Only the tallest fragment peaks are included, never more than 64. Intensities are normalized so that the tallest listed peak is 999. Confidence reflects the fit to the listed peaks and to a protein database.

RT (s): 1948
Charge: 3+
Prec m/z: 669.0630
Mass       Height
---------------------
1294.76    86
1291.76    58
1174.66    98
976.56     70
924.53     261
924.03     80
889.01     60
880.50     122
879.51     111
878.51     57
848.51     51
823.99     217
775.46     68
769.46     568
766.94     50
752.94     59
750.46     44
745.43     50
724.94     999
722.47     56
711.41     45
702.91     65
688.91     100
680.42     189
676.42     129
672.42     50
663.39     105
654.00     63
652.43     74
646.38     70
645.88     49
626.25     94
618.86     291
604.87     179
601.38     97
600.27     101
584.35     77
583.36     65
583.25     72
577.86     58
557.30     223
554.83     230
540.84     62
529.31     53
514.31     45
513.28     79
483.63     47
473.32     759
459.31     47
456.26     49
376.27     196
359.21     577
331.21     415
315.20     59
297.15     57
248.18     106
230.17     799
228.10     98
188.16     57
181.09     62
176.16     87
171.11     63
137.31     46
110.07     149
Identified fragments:
- 724.94: y9++
- 230.17: cleaved tag
- 473.32: y2
- 359.21: b1
- 769.46: y5
- 331.21: a1
- 618.86: b7++
- 554.83: b6++
- 557.30: b3
- 823.99: y11++
- 376.27: y1
- 680.42: internal PPK[TMT6plex]Q
- 676.42: y8++
- 880.50: y6-NH3
- 879.51: internal PK[TMT6plex]QPAQ
- 663.39: precursor-NH3+++
- 601.38: y3
- 584.35: y3-NH3
- 775.46: y10++
- 702.91: b9++
- 297.15: internal QPA
- 878.51: internal PTPPK[TMT6plex]Q
- 529.31: a3
- 848.51: internal PPK[TMT6plex]QPA
- 672.42: y4
- 766.94: b10++
- 456.26: b2
- 483.63: y9+++
- 750.46: internal PTPPK[TMT6plex]
Sequences that fit:
#1 [TMT6plex]-EPTPPK[TMT6plex]QPAQPK[TMT6plex] (confidence 99%)
Formula: C83[13C]12H156N19[15N]3O24
Calculated monoisotopic mass: 2004.1976 Da
Source protein: Prosaposin (Psap, Q61207)

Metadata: Sample origin: Mus musculus. Sample conditions: run type: fraction series; material: striatum; mixed conditions: vehicle + L-dopa and sitagliptin + L-dopa; fraction: fraction 01. Digestion of the proteins employed trypsin. Fragmentation by HCD; spectra measured on Orbitrap Exploris 240.